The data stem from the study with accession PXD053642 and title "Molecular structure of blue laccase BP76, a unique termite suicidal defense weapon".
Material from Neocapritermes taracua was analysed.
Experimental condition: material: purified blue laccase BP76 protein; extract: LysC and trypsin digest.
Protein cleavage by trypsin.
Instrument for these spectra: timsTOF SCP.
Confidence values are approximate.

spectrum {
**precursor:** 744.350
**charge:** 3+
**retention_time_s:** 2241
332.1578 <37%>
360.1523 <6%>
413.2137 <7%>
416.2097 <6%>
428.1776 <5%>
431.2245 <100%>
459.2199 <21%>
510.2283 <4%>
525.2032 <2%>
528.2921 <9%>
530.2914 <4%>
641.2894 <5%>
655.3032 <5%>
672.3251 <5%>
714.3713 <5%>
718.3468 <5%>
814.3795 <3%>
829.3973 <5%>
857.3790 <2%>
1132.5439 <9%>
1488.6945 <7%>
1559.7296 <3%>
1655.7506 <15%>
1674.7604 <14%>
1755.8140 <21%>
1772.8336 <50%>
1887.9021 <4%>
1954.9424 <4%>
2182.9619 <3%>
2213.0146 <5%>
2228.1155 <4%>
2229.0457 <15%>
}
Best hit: YD[Dehydrated]VVVNANQNPGTYWIHMK - 0.40
Observed mass: 2230.028 Da
Peak assignments: {"332.1578": "a3", "360.1523": "b3", "431.2245": "a4", "459.2199": "b4", "528.2921": "y4", "655.3032": "b6-NH3", "672.3251": "b6", "714.3713": "y5", "718.3468": "internal PGTYWI", "1132.5439": "y9", "1488.6945": "y12", "1559.7296": "y13", "1655.7506": "y14-H2O", "1755.8140": "y15-NH3", "1772.8336": "y15"}